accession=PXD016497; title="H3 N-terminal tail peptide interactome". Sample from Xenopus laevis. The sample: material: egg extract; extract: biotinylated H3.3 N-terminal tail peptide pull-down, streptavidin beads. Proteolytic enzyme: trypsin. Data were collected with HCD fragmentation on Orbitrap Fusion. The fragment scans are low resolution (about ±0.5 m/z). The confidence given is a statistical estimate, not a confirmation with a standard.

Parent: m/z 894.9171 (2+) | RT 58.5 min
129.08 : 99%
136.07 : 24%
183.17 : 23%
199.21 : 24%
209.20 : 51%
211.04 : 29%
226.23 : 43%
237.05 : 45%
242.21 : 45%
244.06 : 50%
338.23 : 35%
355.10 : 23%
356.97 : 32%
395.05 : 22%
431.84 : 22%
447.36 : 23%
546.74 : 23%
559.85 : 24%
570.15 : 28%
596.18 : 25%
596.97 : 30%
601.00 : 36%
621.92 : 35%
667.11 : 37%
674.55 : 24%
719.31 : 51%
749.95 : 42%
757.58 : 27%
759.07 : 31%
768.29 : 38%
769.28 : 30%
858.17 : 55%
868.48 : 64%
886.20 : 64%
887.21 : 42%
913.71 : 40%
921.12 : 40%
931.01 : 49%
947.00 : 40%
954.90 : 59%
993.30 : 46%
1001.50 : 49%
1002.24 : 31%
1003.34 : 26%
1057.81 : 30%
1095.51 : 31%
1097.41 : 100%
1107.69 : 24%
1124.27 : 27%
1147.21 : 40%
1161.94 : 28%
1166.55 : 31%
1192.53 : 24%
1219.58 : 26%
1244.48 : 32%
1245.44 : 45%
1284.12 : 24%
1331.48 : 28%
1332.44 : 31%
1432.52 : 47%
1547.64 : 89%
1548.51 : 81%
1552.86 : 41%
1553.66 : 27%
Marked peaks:
338.23,y2
596.18,y4
667.11,y5
768.29,y6
1097.41,y9
1244.48,y10
1331.48,y11
1432.52,y12
1547.64,y13
242.21,b2
356.97,b3
886.20,prec-H2O^2+
136.07,immonium Y
1548.51,y13 isotope
ID: LQDTSFTEVTAEEYR (very high, 99%)
Modified residues: none | Calculated mass: 1787.8214 Da | Share of listed intensity explained: 27% | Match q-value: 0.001 | Measured neutral mass: 1787.820 Da